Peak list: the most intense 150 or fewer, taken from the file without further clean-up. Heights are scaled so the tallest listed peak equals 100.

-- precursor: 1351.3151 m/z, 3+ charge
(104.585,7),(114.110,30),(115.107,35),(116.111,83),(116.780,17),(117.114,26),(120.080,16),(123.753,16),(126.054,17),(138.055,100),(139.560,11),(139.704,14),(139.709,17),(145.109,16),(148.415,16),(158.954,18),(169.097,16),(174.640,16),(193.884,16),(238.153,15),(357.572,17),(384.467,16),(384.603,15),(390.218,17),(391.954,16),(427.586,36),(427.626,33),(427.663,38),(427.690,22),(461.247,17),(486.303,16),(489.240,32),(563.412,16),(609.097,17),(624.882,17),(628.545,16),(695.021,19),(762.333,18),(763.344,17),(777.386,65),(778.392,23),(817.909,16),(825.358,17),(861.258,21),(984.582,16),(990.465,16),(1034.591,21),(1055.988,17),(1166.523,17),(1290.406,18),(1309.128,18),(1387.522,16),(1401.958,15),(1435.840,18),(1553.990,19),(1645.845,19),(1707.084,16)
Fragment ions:
m/z 777.386: y6
m/z 489.240: b3 +(itraq4)-SQE
m/z 762.333: b6 +TGD
m/z 990.465: b8 +LD
m/z 461.247: a3
m/z 145.109: whole tag
m/z 114.110: tag reporter
m/z 115.107: tag reporter
m/z 116.111: tag reporter
m/z 117.114: tag reporter
m/z 778.392: y6 isotope
Call: (itraq4)-SQETGDLDVGGLQETDK(itraq4)IIEVEEEQEDPYLNDR (60%) or other (40%)
Precursor neutral mass: 4050.923 Da

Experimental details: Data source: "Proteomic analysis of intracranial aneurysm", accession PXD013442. Species sampled: Homo sapiens. The sample: material: brain vessel tissue; groups in itraq mix: control and three intracranial aneurysm subgroups (pooled). The peptides come from proteins digested with trypsin. The mass spectrometer used was LTQ Orbitrap, with HCD as the fragmentation method.